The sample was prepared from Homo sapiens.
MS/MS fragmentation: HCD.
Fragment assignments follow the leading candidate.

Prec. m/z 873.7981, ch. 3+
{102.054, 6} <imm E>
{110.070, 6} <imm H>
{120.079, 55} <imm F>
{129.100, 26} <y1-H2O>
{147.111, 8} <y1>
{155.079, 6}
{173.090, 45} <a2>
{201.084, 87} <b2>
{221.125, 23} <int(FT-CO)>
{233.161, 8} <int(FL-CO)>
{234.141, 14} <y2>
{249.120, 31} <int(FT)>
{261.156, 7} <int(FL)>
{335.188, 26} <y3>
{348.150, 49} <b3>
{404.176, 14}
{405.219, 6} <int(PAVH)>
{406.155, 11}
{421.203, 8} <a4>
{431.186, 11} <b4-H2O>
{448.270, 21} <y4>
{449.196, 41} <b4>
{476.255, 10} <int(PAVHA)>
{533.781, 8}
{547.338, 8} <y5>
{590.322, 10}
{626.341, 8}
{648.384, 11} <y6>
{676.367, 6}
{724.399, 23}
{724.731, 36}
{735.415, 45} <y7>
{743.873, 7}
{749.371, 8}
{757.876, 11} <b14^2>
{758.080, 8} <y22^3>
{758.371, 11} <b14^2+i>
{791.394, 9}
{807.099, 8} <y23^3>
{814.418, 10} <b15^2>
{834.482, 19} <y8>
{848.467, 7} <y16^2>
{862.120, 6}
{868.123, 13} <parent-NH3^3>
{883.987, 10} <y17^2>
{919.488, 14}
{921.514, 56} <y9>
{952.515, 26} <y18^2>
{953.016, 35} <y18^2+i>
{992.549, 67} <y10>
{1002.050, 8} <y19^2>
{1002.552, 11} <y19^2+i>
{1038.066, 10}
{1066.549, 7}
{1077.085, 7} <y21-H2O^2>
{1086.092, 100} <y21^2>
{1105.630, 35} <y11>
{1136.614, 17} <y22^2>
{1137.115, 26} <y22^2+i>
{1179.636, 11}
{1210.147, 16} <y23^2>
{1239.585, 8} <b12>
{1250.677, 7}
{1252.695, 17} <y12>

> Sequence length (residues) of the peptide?
25 residues long.

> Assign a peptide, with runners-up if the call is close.
AEFTPAVHASLDKFLASVSTVLTSK (90%)